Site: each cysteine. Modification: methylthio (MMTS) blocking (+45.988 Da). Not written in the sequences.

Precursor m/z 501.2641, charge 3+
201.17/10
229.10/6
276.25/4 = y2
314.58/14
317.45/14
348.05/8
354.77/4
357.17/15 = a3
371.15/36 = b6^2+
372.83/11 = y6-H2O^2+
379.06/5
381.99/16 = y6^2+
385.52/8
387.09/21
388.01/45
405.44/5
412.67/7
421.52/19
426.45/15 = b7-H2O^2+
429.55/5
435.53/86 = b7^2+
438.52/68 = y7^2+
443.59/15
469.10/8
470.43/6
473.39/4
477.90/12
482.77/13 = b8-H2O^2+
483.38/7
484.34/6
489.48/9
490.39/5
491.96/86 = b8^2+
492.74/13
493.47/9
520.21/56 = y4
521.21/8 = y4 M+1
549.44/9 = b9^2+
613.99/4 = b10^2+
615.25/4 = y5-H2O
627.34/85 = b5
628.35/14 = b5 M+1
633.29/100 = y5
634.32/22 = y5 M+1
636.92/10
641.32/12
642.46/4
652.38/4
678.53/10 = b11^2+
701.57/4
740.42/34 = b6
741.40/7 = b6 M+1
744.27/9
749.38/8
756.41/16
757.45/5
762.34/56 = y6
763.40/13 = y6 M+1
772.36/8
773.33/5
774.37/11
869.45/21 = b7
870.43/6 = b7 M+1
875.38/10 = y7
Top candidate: IRDIEIELDEEK
Confidence: 0.99
Calculated mass: 1500.7672 Da
Error: +2.2 ppm
Matched intensity: 69%
Bonds covered: 7 of 11
Precursor neutral mass: 1500.770 Da
Stretches of unproven order: I1-E5

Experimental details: In terms of species, the sample is from Bemisia tabaci. Sample details: material: whole adult insects; medium: cotton seedlings. The proteins underwent trypsin digestion. Instrument | LTQ Orbitrap Velos. Expect fragment mass errors of up to 0.5 m/z.